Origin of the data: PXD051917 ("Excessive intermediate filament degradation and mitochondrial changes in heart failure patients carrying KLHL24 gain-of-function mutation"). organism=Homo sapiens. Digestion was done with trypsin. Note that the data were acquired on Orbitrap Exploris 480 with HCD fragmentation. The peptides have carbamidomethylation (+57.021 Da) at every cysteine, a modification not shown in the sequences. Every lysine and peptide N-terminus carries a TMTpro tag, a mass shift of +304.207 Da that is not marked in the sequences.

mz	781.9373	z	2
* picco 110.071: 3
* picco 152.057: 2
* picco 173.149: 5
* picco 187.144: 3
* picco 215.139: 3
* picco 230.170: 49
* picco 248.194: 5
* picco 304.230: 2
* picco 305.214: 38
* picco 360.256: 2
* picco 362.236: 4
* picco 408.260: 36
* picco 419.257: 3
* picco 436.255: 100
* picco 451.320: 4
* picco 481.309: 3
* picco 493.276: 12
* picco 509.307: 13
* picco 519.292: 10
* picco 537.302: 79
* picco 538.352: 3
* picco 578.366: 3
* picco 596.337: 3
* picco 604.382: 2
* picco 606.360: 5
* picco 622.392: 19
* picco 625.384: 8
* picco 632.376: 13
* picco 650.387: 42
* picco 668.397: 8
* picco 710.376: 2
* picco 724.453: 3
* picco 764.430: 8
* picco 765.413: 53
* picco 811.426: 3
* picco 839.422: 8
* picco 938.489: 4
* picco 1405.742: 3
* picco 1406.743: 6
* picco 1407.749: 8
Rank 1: GFSNEVSSK
Conf.: good, 90%
Close rivals: none in contention
Elemental formula: C56[13C]14H113N13[15N]4O22
Calculated monoisotopic mass: 1561.8597 Da
Intensity explained: 16%
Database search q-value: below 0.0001
Protein match: Nuclear speckle splicing regulatory protein 1 (NSRP1, Q9H0G5)
Location: 216-224
Observed mass: 1561.860 Da
Residues the ladder does not order: none
Peak identities:
- cleaved tag, 305.214
- b1, 362.236
- y1, 451.320
- a2, 481.309
- b2, 509.307
- y2, 538.352
- b3, 596.337
- y3, 625.384
- b4, 710.376
- y4, 724.453
- a5, 811.426
- b5, 839.422
- b6, 938.489